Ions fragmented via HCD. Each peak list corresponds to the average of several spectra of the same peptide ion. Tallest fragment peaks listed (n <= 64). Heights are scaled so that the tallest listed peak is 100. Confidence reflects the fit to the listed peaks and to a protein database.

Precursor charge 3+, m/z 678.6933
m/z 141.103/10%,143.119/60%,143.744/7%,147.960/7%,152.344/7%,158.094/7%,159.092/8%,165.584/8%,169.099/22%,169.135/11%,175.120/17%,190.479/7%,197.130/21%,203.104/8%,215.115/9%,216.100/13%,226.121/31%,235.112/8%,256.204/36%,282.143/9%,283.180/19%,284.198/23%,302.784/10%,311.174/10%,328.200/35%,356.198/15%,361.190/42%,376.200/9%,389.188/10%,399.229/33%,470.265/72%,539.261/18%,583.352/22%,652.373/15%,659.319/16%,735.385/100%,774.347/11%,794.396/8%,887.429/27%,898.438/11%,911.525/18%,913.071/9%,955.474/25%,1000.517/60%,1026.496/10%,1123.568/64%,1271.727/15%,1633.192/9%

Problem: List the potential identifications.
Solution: (+57.02)-LIDALSQLPAGYPVYSNR
Match probability: 0.98

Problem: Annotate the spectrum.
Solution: {"141.10": "int PA-CO", "143.12": "a1", "158.09": "y1-NH3", "169.10": "int PA", "169.14": "int PV-CO", "175.12": "y1", "197.13": "int PV", "216.10": "int SQ", "226.12": "int PAG", "256.20": "a2", "284.20": "b2", "376.20": "y3", "389.19": "int PAGY", "399.23": "b3", "470.27": "b4", "539.26": "y4", "583.35": "b5", "652.37": "b6-H2O", "735.39": "y6", "898.44": "y7", "911.53": "b8", "955.47": "y8", "1026.50": "y9", "1123.57": "y10"}

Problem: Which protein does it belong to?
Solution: 2-succinyl-5-enolpyruvyl-6-hydroxy-3-cyclohexene-1-carboxylate synthase (menD, P17109), residues 396 to 413.

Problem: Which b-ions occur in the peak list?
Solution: b2, b3, b4, b5 and b8.

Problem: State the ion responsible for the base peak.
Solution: You are looking at y6 at m/z 735.385, which corresponds to the last 6 residues (PVYSNR), charge 1+.

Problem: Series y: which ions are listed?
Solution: y1, y3, y4, y6, y7, y8, y9 and y10.